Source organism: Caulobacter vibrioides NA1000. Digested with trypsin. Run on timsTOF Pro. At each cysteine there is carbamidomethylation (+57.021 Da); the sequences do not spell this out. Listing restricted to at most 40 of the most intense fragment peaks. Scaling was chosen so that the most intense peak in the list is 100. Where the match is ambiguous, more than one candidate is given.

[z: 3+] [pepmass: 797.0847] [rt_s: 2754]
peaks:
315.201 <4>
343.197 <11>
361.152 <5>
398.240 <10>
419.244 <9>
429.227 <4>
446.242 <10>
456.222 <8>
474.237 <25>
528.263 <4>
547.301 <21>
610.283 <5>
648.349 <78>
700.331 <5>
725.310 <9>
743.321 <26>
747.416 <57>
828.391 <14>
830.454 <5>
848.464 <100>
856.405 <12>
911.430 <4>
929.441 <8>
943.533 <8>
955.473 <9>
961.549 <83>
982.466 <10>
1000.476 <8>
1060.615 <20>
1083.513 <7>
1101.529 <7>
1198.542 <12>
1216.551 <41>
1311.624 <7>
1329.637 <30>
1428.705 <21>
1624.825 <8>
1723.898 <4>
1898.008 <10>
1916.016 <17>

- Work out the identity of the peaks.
  315.20 -> a_4, 343.20 -> b_4, 361.15 -> internal TQM, 419.24 -> y_3, 446.24 -> a_5, 474.24 -> b_5, 547.30 -> y_4, 648.35 -> y_5, 700.33 -> b_7, 747.42 -> y_6, 828.39 -> b_9, 830.45 -> y_7-H2O, 848.46 -> y_7, 911.43 -> b_10-H2O, 929.44 -> b_10, 943.53 -> y_8-H2O, 961.55 -> y_8, 982.47 -> b_11-H2O, 1000.48 -> b_11, 1060.62 -> y_9, 1083.51 -> b_12-H2O, 1101.53 -> b_12, 1198.54 -> b_13-H2O, 1216.55 -> b_13, 1311.62 -> b_14-H2O, 1329.64 -> b_14, 1428.71 -> b_15, 1624.83 -> b_17-H2O, 1723.90 -> b_18-H2O, 1898.01 -> y_18-H2O, 1916.02 -> y_18

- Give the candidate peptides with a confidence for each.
  LTGAMPEGATATDLVLTVTQMLR
ID confidence: 99%

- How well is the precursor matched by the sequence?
  m/z calculated: 797.0870. Resulting error: -2.9 ppm.